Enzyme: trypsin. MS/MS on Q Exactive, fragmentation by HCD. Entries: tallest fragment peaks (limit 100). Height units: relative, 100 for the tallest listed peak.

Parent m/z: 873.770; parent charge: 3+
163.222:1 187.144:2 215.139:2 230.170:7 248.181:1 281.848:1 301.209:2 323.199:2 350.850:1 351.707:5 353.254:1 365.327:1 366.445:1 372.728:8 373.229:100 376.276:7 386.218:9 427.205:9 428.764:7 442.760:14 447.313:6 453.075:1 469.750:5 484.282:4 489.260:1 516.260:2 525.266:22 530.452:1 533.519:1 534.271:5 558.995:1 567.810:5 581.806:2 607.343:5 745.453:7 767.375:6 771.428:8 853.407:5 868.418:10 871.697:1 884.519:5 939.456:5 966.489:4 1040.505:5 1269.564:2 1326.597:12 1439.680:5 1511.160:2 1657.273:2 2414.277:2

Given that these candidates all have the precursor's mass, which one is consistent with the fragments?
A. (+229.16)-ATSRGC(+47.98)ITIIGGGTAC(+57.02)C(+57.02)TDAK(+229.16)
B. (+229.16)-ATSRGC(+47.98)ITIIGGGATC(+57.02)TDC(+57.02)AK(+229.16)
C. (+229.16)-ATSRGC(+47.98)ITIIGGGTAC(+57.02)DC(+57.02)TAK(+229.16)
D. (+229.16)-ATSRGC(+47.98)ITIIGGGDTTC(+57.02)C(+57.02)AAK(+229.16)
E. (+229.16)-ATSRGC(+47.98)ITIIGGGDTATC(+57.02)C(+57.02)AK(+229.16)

Answer: E

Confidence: 0.90
Assigned peaks: 376.276 = y1, 447.313 = y2, 607.343 = y3, 767.375 = y4, 868.418 = y5, 939.456 = y6, 1040.505 = y7, 1269.564 = y10, 1326.597 = y11, 1439.680 = y12, 301.209 = b1, 323.199 = b4(2+), 351.707 = b5(2+), 853.407 = b6, 427.205 = b6(2+), 966.489 = b7, 534.271 = b8(2+), 525.266 = b8-H2O(2+), 581.806 = b9-H2O(2+), 230.170 = whole tag